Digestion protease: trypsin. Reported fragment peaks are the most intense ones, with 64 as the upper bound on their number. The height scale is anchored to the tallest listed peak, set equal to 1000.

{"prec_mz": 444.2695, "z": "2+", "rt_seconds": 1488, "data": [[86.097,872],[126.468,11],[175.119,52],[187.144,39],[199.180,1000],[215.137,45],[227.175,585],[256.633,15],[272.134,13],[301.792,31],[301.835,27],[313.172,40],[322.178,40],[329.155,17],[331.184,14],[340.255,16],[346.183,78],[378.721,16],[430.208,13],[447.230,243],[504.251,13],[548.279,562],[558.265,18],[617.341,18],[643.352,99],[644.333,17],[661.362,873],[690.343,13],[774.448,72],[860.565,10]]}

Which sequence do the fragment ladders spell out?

From precursor m/z 444.2695 and charge 2+, the neutral mass comes to 886.524 Da.

y ladder (C-terminus first), start = water + proton (19.018):
y1 175.119: +156.101 = R
y3 346.183: +171.064 = possibly G + N (order not shown)
y4 447.230: +101.047 = T
y5 548.279: +101.049 = T
y6 661.362: +113.083 = L/I
y7 774.448: +113.086 = L/I
From the last y ion to the intact peptide (MH+): 113.08 = L/I

b series, N-terminal end first, starting from the mass of a proton (1.007):
b2 227.175: +226.168 = a mass that would fit L/I + L/I
b3 340.255: +113.080 = L/I

Together the steps give LLLTT[171.064 Da]R, with each open stretch written as its mass. L is written for L/I.

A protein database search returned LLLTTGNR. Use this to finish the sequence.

GN accounts for the 171.064 gap (calc. 171.064).
Peptide mass: 886.524 Da (calculated).

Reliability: 0.99
What each peak is: 175.12 = y1; 346.18 = y3; 447.23 = y4; 548.28 = y5; 661.36 = y6; 331.18 = y6++; 774.45 = y7; 227.18 = b2; 340.26 = b3; 272.13 = y2-NH3; 329.16 = y3-NH3; 430.21 = y4-NH3; 643.35 = y6-H2O; 644.33 = y6-NH3; 322.18 = y6-H2O++; 378.72 = y7-H2O++; 199.18 = a2; 187.14 = internal LT-CO; 215.14 = internal LT; 86.10 = immonium L/I